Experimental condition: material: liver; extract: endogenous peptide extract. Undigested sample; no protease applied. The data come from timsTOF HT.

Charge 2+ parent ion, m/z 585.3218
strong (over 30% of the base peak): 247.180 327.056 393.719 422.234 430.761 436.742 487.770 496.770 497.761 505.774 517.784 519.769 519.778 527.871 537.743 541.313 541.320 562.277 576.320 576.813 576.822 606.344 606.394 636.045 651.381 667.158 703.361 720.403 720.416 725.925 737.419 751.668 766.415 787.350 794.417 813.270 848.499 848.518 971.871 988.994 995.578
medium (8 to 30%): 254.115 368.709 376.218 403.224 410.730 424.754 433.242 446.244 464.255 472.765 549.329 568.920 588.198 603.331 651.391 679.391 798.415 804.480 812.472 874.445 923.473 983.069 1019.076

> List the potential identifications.
SSFKRTSPFL - almost certain, 99%

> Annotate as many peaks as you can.
y3 376.22; y7++ 424.75; b8++ 446.24; b9++ 519.77; precursor-H2O++ 576.32; precursor-NH3++ 576.81; precursor-H2O++ 13C 576.82; b5 606.34; y6 720.40; b7 794.42; y7 848.50; b8-NH3 874.45; y8 995.58